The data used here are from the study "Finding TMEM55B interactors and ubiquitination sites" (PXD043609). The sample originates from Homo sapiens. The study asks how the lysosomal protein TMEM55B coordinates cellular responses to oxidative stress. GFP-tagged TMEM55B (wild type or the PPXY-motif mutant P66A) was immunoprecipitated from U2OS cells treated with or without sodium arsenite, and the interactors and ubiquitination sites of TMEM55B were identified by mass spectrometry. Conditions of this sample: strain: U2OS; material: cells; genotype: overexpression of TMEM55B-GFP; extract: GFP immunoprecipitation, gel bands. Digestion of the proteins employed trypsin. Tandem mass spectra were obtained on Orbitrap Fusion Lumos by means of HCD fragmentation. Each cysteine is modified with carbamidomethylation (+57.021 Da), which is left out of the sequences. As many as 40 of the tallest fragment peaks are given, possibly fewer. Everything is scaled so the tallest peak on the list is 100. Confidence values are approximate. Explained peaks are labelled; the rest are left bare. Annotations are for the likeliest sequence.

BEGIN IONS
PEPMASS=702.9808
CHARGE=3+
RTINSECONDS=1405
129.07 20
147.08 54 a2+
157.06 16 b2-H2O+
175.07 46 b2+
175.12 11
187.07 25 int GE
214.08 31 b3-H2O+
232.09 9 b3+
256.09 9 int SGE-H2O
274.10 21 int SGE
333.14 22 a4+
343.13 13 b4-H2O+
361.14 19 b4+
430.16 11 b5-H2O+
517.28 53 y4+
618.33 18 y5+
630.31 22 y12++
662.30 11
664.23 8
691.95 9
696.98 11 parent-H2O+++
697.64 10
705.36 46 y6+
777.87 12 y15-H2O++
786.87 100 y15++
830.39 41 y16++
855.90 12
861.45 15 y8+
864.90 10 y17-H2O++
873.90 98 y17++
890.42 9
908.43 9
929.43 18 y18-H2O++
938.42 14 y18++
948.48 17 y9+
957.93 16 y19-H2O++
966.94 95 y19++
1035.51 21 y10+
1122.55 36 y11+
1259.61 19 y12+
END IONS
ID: SSGESSPSEHSSSGVSTPCLK (0.99)
PTMs: only the fixed ones | Elemental formula: C83H135N25O37S | Calculated monoisotopic mass: 2105.9171 Da | Precursor mass error: +1.6 ppm | Intensity explained: 90% | Backbone bonds with an ion: 13 of 20 | Protein match: StAR-related lipid transfer protein 13 (STARD13, Q9Y3M8) | Location: 329-349 | Organism: Homo sapiens